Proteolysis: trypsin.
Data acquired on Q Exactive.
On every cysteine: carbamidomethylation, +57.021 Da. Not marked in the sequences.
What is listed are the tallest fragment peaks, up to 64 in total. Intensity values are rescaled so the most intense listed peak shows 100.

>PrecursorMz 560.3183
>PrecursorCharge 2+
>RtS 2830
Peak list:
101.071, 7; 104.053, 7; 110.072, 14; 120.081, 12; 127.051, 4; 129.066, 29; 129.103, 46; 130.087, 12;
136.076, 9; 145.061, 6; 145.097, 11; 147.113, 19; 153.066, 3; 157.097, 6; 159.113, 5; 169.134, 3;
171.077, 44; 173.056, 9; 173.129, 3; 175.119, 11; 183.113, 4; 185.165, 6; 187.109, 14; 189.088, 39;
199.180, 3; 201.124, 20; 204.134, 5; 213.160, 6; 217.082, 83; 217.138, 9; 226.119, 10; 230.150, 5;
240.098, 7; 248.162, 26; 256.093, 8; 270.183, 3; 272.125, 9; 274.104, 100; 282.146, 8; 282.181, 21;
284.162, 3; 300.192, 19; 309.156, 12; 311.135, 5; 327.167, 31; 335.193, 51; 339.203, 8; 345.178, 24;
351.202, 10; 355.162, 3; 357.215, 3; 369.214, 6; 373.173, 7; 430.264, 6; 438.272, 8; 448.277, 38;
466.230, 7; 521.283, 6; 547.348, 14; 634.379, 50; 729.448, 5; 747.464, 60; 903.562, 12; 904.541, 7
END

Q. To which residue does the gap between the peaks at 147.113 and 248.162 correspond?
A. That is a gap of 101.049, so it matches threonine (T) (residue mass 101.048).

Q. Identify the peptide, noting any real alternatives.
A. TDGVISVLSTK (confidence 99%)

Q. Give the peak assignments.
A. 274.104 b3, 217.082 b2, 747.464 y7, 335.193 y3, 634.379 y6, 129.103 y1-H2O, 189.088 a2, 448.277 y4, 248.162 y2, 345.178 a4, 282.181 int VIS-H2O, 201.124 int IS, 147.113 y1, 300.192 int VIS, 547.348 y5, 187.109 int SV, 903.562 y9, 130.087 y1-NH3, 173.056 int DG, 272.125 int DGV, 256.093 b3-H2O, 373.173 b4, 213.160 int VI, 145.061 int DG-CO, 157.097 int GV, 430.264 y4-H2O, 185.165 int VI-CO, 729.448 y7-H2O, 159.113 int SV-CO, 230.150 y2-H2O, 183.113 int IS-H2O, 355.162 b4-H2O, 357.215 int GVIS, 173.129 int IS-CO, 270.183 int GVI

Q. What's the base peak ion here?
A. Identity of m/z 274.104: b3 - the first 3 residues (TDG), charge 1+.